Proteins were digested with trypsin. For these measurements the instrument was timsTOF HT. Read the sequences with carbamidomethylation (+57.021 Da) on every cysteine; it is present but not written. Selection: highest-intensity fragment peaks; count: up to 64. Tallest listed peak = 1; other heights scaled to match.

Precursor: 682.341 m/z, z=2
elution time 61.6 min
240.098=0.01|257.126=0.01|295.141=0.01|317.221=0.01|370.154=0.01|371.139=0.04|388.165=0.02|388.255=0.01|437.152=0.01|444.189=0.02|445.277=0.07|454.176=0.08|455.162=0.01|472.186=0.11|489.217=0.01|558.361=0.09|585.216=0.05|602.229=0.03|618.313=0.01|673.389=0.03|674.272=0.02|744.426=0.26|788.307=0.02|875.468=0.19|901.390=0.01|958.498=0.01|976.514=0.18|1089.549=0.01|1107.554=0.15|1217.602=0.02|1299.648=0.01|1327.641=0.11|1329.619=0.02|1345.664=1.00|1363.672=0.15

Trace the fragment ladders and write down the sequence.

Charge 2+ and m/z 682.341 put the neutral mass of the precursor at 1362.667 Da.

y ladder as read from the C-terminus, with water plus a proton (19.018) as the base:
y? 317.221: +298.203 = residues left unassigned
y? 388.255: +71.034 = A
y? 445.277: +57.022 = G
y? 558.361: +113.084 = L/I
y? 673.389: +115.028 = tentatively D
y? 744.426: +71.037 = A
y? 875.468: +131.042 = M
y? 976.514: +101.046 = T
y? 1107.554: +131.040 = M
Delta mass, final y ion to intact peptide (MH+): 256.12 = tentatively Q + Q

The b series goes from the N-terminus, and its starting value is a proton (1.007):
b2 257.126: +256.119 = tentatively Q + Q
b3 388.165: +131.039 = M
b4 489.217: +101.052 = T

That gives [256.119 Da]MTMA[115.028 Da]LGA[298.203 Da]; these steps do not settle the rest. Any L could be I.

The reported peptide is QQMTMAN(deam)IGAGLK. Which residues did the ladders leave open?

QQ accounts for the 256.119 gap (calc. 256.117).
N(deam) accounts for the 115.028 gap (calc. 115.027).
GLK accounts for the 298.203 gap (calc. 298.200).
Calculated mass 1362.664 Da; observed 1362.667 Da.

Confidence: near certain
Identified fragments:
744.426 y8
875.468 y9
976.514 y10
1107.554 y11
1363.672 precursor
472.186 b4-NH3
558.361 y6
445.277 y5
371.139 b3-NH3
673.389 y7
1217.602 y12-H2O
788.307 b7-H2O
388.165 b3
618.313 y12 2+
317.221 y3
257.126 b2
489.217 b4
1089.549 y11-H2O
388.255 y4
901.390 b8-H2O
240.098 b2-NH3
958.498 y10-H2O
370.154 b3-H2O